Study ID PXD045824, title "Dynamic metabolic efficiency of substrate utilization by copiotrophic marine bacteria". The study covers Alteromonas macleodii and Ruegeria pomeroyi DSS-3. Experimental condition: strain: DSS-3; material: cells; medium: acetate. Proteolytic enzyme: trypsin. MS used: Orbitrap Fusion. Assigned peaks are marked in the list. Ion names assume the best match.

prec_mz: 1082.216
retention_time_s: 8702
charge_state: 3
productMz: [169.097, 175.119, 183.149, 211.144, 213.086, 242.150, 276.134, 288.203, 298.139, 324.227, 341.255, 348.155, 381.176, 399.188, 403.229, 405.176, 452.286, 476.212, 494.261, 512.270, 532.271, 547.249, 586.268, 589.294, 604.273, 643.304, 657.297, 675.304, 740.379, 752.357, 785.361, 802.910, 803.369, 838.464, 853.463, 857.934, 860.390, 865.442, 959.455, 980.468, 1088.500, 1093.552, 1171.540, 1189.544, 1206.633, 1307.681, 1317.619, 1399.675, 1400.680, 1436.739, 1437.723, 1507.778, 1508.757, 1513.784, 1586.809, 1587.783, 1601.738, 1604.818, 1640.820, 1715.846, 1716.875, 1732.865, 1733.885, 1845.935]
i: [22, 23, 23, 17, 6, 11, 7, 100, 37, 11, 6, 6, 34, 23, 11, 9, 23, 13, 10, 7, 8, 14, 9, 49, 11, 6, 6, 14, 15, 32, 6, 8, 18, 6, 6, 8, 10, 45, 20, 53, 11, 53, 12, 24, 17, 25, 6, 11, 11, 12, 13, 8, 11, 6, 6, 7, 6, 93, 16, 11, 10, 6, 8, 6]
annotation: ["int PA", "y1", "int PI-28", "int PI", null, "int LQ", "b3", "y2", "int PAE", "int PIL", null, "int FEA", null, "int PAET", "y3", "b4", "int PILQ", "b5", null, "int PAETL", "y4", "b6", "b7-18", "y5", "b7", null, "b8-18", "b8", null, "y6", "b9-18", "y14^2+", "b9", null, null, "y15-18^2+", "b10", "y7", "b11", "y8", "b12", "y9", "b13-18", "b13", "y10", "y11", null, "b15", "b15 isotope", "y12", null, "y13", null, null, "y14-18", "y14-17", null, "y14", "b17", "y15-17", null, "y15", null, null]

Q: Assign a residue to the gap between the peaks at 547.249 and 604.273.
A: The difference is 57.024, which corresponds to glycine (G), residue mass 57.021.

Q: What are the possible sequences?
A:
#1 AGFEAAGAQGVETPILQPAETLLDLYGEDIR, probability 99%

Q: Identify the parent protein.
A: Histidine--tRNA ligase (SPO0668, Q5LVN2, Ruegeria pomeroyi), residues 16 to 46.

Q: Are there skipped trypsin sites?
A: Zero.